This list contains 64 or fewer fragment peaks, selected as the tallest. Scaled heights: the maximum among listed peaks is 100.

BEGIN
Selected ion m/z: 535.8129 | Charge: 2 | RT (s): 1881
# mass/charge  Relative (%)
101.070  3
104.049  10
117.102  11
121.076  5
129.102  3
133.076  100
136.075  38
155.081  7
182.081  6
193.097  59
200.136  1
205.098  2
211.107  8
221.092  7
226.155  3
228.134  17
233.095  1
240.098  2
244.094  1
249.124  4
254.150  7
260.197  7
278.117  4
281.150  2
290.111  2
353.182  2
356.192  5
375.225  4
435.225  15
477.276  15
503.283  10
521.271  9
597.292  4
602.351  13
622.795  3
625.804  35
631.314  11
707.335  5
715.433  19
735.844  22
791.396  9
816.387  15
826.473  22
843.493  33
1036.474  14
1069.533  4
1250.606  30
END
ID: VQQLVQDLK [very high]
Calculated monoisotopic mass: 1069.6132 Da
Error: -1.8 ppm
Matched intensity: 26%
From protein: C-type lectin domain family 10 member A (CLEC10A, Q8IUN9)
Species: Homo sapiens
Measured neutral mass: 1069.611 Da
Residues the ladder does not order: V1-Q2, L8-K9
Peak assignments: 843.493 [y7], 826.473 [y7-NH3], 715.433 [y6], 228.134 [b2], 477.276 [y8-H2O^2+], 602.351 [y5], 503.283 [y4], 211.107 [b2-NH3], 260.197 [y2], 356.192 [b3], 375.225 [y3], 129.102 [y1-H2O], 101.070 [imm(Q)], 200.136 [a2]

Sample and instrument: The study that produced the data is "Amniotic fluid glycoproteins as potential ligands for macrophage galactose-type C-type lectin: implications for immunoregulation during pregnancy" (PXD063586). The sample under study is from Homo sapiens. Sample conditions: material: amniotic fluid. Digestion enzyme: trypsin. The spectra were recorded on Orbitrap Exploris 480.